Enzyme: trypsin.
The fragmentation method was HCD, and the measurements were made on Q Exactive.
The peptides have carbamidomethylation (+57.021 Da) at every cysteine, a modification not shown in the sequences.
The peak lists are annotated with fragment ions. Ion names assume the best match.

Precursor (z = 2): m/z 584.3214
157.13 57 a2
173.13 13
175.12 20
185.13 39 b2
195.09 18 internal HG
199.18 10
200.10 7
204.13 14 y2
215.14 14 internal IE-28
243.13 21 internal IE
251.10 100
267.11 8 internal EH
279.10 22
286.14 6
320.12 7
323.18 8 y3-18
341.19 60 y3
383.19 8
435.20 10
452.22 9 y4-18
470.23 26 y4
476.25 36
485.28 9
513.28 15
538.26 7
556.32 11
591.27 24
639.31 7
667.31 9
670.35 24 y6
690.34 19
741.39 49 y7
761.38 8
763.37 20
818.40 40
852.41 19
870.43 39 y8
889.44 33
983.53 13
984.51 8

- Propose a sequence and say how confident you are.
  ALIEASIEHGK
Match confidence: near certain, 99%

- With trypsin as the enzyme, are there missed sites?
  The peptide contains none.